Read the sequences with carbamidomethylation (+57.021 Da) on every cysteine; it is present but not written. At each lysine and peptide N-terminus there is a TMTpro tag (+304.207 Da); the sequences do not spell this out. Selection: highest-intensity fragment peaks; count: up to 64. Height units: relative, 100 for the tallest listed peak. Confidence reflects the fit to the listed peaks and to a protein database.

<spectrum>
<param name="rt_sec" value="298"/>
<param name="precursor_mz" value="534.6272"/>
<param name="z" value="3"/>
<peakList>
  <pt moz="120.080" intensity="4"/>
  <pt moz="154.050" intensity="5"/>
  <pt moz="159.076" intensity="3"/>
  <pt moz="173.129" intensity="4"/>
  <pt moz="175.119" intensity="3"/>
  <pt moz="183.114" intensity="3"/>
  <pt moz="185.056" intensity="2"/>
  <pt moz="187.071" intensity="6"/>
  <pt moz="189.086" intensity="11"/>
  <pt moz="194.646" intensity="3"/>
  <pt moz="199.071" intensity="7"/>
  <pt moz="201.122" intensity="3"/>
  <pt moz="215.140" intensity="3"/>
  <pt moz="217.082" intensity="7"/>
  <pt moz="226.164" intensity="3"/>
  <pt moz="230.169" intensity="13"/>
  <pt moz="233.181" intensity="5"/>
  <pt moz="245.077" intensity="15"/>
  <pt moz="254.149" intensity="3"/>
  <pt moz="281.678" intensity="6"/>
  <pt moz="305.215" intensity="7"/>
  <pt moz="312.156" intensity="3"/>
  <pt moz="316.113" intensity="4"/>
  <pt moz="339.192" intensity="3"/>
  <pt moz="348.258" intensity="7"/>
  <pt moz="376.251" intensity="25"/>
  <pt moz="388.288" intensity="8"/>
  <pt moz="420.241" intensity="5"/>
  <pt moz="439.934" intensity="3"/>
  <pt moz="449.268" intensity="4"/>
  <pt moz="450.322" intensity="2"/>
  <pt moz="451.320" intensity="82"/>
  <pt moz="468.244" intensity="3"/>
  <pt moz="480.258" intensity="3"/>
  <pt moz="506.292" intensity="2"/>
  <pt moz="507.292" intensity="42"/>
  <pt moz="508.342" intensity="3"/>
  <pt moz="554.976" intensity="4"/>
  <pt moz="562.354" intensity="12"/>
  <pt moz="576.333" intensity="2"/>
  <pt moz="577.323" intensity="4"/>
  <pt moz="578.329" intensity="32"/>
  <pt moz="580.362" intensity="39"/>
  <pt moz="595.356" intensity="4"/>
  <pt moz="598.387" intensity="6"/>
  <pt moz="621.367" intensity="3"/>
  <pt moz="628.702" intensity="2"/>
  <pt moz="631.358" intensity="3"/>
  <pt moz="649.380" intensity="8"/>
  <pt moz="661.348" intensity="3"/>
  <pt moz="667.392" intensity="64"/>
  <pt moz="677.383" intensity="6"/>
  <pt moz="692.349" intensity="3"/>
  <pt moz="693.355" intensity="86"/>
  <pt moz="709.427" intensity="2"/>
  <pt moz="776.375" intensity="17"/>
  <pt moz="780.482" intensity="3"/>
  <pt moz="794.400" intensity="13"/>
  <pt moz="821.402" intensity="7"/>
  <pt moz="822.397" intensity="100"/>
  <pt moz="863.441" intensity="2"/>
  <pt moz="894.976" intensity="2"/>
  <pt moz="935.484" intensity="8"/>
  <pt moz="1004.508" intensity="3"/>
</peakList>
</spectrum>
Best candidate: AMADELSEK
P(correct): 99%
Elemental formula: C56[13C]14H118N12[15N]4O23S
Explained intensity: 80%
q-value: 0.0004
Measured neutral mass: 1600.860 Da
Explained peaks:
451.320	y1+ +K
226.164	y1++
580.362	y2+ +E
667.392	y3+ +S
780.482	y4+ +L
376.251	b1+ +A
507.292	b2+ +M
578.329	b3+ +A
693.355	b4+ +D
822.397	b5+ +E
935.484	b6+ +L
562.354	y2-H2O+
281.678	y2-H2O++
649.380	y3-H2O+
1004.508	b7-H2O+
348.258	a1+
794.400	a5+
159.076	int. AD-CO
173.129	int. LS-CO
183.114	int. LS-H2O
187.071	int. AD
189.086	int. SE-CO
199.071	int. SE-H2O
201.122	int. LS
217.082	int. SE
245.077	int. DE
316.113	int. ADE
305.215	intact tag

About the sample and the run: Species sampled: Homo sapiens. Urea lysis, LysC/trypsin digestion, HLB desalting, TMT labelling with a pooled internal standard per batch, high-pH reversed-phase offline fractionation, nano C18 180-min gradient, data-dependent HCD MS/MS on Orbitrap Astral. The sample: run type: fraction series; material: spinal cord tissue; extract: high-pH reversed-phase peptide fraction; fraction: 57. Enzyme: trypsin. Fragmentation by HCD; spectra measured on Orbitrap Astral.